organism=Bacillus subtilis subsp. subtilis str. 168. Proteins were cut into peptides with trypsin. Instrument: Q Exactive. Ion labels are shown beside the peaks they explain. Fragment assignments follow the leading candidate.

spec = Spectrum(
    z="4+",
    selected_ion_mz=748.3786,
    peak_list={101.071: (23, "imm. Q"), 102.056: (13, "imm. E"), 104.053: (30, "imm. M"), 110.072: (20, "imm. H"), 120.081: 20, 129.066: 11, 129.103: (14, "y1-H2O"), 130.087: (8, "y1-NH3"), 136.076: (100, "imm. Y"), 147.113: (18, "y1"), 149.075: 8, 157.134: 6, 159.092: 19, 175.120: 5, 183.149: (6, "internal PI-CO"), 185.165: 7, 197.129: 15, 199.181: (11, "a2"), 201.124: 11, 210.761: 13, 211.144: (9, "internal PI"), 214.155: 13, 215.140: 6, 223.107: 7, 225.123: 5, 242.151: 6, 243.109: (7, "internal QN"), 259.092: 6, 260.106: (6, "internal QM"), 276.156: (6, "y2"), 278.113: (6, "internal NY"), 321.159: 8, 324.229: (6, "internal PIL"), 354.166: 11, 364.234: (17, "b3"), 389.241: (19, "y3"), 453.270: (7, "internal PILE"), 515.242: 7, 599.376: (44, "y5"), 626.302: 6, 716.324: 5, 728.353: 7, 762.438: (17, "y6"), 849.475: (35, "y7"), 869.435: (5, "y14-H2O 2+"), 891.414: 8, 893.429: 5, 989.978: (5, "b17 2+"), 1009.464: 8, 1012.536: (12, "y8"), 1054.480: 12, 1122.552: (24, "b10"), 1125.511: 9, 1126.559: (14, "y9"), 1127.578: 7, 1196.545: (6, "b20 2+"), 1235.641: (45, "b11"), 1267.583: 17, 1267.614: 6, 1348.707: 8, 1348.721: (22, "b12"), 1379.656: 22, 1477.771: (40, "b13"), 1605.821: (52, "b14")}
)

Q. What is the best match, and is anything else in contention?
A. LIHSSSRPDELIEQMQNYSYPILEK
ID confidence: confident
Competing matches: none close

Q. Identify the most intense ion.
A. m/z 136.076 corresponds to imm. Y, i.e. the immonium ion of tyrosine.

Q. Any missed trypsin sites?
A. No missed sites.